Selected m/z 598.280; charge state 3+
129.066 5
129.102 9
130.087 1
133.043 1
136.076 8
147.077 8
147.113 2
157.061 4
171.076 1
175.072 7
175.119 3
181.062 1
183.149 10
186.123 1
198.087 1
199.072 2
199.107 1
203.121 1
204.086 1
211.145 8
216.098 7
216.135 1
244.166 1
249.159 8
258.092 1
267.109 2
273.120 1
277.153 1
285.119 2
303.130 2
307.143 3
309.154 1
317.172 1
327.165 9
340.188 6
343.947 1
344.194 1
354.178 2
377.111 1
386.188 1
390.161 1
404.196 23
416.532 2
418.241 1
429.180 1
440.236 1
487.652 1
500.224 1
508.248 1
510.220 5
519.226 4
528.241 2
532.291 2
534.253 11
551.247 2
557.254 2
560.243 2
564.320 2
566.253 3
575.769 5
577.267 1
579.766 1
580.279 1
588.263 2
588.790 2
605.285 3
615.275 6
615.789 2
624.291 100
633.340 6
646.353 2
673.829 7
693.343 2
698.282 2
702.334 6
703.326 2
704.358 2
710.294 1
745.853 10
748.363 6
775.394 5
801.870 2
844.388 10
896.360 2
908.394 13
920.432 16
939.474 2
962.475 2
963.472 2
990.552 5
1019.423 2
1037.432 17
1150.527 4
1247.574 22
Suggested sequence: SSQSGVPLEC(+57.02)DTKPC(+57.02)K (prob. 99%)
Modified residues: carbamidomethylation on C10 and carbamidomethylation on C15
Elemental formula: C72H121N21O28S2
Matched intensity: 68%
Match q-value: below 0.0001
Species: Mus musculus
Observed mass: 1791.818 Da
Residues whose order the peaks leave open: none
Fragment annotation:
mz,ion
129.102,y1-H2O
130.087,y1-NH3
133.043,imm C(cam)
147.077,a2
147.113,y1
157.061,b2-H2O
175.072,b2
183.149,internal-PL-CO
198.087,internal-SQ-H2O
211.145,internal-PL
216.098,internal-SQ
258.092,internal-PC(+57.02)
273.120,internal-QSG
285.119,b3-H2O
303.130,b3
307.143,y2
317.172,y5(2+)
340.188,internal-PLE
377.111,internal-C(+57.02)DT
386.188,y3-H2O
390.161,b4
404.196,y3
510.220,y8-H2O(2+)
519.226,y8(2+)
528.241,b6-H2O
532.291,y4
575.769,y9(2+)
624.291,y10(2+)
633.340,y5
673.829,y11(2+)
702.334,y12(2+)
745.853,y13(2+)
748.363,y6
844.388,y15-H2O(2+)
908.394,y7
1019.423,y8-H2O
1037.432,y8
1150.527,y9
1247.574,y10
Further peaks fit a co-eluting peptide: YLSEVASGENK/2 at m/z 598.79, with b2 277.153, y5 534.253, y6 605.285, y7 704.358, y9 920.432

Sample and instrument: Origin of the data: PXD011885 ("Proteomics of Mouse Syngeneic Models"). The biological material was derived from Mus musculus. Recorded for this sample: strain: MC38; tumor type: colorectal cancer; extract: membrane-enriched fraction. The digest was prepared with trypsin. For these measurements the instrument was Q Exactive and fragmentation was done by HCD.